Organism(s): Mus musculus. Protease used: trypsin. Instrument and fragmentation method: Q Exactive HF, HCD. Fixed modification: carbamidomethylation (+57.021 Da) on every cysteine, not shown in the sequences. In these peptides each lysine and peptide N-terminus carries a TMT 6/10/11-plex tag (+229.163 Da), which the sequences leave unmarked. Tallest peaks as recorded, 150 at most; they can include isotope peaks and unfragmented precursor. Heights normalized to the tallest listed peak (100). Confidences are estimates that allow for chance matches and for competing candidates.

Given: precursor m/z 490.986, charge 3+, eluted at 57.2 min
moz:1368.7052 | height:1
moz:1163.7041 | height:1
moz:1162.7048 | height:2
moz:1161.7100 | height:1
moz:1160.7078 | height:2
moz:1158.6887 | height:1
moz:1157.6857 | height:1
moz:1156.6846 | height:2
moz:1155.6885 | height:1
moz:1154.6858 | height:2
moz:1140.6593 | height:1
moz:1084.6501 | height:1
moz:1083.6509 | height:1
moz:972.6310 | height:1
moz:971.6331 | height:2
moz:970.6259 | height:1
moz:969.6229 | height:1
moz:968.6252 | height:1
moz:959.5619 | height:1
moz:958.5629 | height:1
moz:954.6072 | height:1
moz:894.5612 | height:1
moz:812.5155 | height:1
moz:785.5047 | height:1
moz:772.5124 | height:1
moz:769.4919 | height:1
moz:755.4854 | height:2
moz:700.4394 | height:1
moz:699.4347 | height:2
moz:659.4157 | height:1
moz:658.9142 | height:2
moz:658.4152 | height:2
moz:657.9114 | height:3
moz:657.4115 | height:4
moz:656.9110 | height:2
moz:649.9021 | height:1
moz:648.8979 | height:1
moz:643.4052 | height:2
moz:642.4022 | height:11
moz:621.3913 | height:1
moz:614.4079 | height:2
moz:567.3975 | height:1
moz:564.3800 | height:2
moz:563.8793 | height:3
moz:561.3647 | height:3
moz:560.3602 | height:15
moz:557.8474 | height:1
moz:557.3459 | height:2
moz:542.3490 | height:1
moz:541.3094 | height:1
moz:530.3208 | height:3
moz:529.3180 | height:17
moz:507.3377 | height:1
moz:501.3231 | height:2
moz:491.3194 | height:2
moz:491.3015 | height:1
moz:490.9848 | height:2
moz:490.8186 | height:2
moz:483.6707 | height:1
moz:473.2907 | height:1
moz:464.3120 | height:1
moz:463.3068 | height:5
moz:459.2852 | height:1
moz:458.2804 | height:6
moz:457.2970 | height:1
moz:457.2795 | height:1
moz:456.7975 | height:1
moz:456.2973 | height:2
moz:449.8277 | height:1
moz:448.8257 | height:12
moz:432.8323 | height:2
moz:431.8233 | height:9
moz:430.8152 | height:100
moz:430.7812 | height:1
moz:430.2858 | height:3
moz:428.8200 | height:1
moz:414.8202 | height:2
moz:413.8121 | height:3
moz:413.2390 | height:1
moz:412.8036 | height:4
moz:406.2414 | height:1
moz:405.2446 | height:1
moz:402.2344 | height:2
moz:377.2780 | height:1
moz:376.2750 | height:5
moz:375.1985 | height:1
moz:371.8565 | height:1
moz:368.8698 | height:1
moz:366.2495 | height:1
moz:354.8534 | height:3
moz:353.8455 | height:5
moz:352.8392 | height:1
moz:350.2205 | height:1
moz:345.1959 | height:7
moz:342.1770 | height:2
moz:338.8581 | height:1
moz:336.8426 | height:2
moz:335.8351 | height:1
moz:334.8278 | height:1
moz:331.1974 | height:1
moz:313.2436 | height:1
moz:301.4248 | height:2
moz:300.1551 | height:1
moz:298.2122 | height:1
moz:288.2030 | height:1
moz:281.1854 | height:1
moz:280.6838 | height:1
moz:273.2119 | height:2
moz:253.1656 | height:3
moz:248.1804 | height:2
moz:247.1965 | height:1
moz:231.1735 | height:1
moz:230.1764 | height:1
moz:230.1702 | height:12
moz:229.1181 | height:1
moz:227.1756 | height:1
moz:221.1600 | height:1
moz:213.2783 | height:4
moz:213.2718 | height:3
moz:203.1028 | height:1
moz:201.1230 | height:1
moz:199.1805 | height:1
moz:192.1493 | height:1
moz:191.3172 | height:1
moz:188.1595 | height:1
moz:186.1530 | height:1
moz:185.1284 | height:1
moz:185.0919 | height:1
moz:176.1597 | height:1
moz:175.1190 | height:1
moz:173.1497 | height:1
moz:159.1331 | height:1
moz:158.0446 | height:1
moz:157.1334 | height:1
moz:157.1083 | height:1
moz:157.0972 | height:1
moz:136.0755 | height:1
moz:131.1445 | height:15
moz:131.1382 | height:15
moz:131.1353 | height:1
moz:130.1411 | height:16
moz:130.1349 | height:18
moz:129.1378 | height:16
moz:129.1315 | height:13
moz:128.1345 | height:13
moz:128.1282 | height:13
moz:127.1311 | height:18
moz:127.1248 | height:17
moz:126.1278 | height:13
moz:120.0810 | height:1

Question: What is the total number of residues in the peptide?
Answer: Residue count: 9.

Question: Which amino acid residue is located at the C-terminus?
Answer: Lysine, symbol K.

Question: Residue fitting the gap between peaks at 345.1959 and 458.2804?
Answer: Delta = 113.0845; match: leucine or isoleucine (L/I) (residue mass 113.0841).

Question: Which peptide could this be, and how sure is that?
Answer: {"DLALLRPSK": 0.99}

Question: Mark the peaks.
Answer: tag reporter at 126.13, tag reporter at 127.12, tag reporter at 127.13, tag reporter at 128.13, tag reporter at 128.13, tag reporter at 129.13, tag reporter at 129.14, tag reporter at 130.13, tag reporter at 130.14, tag reporter at 131.14, tag reporter at 131.14, tag reporter at 131.14, tag ion at 230.17, tag ion iso1 at 231.17, y3++ at 280.68, y3++ iso1 at 281.19, internal-LAL at 298.21, b1+ at 345.20, y4-NH3++ at 350.22, y1+ at 376.28, y1+ iso1 at 377.28, a2+ at 430.29, b6++ at 456.30, b6++ iso1 at 456.80, b6++ iso2 at 457.30, b2+ at 458.28, b2+ iso1 at 459.29, y2+ at 463.31, y2+ iso1 at 464.31, p+++ at 490.98, p+++ iso1 at 491.32, a3+ at 501.32, y7++ at 507.34, b3+ at 529.32, b3+ iso1 at 530.32, y3-H2O+ at 542.35, y3+ at 560.36, y3+ iso1 at 561.36, y8++ at 563.88, y8++ iso1 at 564.38, a4+ at 614.41, b4+ at 642.40, b4+ iso1 at 643.41, y4-NH3+ at 699.43, y4-NH3+ iso1 at 700.44, b5+ at 755.49, y5-NH3+ at 812.52, b6-NH3+ at 894.56

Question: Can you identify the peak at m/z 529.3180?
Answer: The signal at m/z 529.3180 corresponds to b3+, namely the first 3 residues (DLA), charge 1+.

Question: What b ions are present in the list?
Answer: b1, b2, b3, b4, b5 and b6.

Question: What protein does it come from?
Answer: Pecanex-like protein 3 (Pcnx3, Q8VI59), residues 385 to 393.